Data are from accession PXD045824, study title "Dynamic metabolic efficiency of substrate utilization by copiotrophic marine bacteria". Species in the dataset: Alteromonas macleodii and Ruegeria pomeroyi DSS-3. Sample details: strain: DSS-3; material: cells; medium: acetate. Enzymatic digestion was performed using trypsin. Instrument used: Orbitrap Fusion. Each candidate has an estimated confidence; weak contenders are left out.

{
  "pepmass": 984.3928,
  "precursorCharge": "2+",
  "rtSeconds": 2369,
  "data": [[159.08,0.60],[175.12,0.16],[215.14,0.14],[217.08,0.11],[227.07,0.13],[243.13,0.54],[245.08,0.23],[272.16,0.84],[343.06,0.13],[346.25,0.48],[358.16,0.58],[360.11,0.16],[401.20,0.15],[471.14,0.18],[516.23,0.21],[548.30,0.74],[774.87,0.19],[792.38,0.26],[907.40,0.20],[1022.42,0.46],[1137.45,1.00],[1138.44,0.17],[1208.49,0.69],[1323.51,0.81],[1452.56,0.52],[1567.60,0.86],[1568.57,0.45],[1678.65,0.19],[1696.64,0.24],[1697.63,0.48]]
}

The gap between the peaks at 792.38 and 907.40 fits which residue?
The distance between the peaks is 115.02, which fits the residue mass of aspartate (D), 115.03.

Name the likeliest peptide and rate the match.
{"SALEDEDADDDEDSDAKK": "99%"}

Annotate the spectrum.
| m/z | ion |
|---|---|
| 346.25 | y3 |
| 548.30 | y5 |
| 792.38 | y7 |
| 907.40 | y8 |
| 1022.42 | y9 |
| 1137.45 | y10 |
| 1208.49 | y11 |
| 1323.51 | y12 |
| 1452.56 | y13 |
| 1567.60 | y14 |
| 1696.64 | y15 |
| 159.08 | b2 |
| 272.16 | b3 |
| 401.20 | b4 |
| 516.23 | b5 |
| 215.14 | internal LE-CO |
| 217.08 | internal ED-CO |
| 227.07 | internal ED-H2O |
| 243.13 | internal LE |
| 245.08 | internal ED |
| 358.16 | internal LED |
| 360.11 | internal DED |
| 1697.63 | y15 isotope |

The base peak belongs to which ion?
Identity of m/z 1137.45: y10 - the last 10 residues (DDDEDSDAKK), charge 1+.

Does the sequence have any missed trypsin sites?
Total missed: 1 (after K17).

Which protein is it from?
site-specific DNA-methyltransferase (adenine-specific) (hsdM, Q5LPW6, Ruegeria pomeroyi), residues 635 to 652.

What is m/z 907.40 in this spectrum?
The peak at m/z 907.40 is y8: the last 8 residues (DEDSDAKK), charge 1+.